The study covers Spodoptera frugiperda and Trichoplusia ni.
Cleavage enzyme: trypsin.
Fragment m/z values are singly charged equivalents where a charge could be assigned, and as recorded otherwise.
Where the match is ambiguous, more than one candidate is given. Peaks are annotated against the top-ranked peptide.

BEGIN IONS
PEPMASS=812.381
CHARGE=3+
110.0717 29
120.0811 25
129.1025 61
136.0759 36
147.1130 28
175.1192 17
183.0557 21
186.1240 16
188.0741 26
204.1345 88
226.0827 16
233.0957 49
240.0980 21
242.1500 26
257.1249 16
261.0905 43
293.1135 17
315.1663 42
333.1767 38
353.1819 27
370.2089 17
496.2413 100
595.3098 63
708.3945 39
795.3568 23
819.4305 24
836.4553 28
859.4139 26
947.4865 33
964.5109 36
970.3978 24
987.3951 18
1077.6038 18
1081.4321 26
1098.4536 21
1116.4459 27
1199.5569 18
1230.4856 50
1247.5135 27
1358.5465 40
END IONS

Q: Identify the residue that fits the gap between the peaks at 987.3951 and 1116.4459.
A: That is a gap of 129.0508, so it matches glutamate (E) (residue mass 129.0426).

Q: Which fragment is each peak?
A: y1 147.11; y2 204.13; y3 333.18; y4 496.24; y5 595.31; y6 708.39; y7 836.46; y8 964.51; y9 1077.60; b2 261.09; b9 987.40; b10 1116.45; b11 1230.49; b12 1358.55; y1-H2O 129.10; y2-H2O 186.12; y3-H2O 315.17; y7-NH3 819.43; y8-NH3 947.49; a2 233.10; internal-QL 242.15; internal-QQ 257.12; internal-YE 293.11; internal-QLQ 370.21; imm(H) 110.07; imm(Y) 136.08

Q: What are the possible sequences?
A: MEQSGPHGYENQLQQIVYEGK
Confidence: 0.99

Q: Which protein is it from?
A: SFRICE_013094 (LOC118267753, A0A2H1WX02, Spodoptera frugiperda), residues 156 to 176.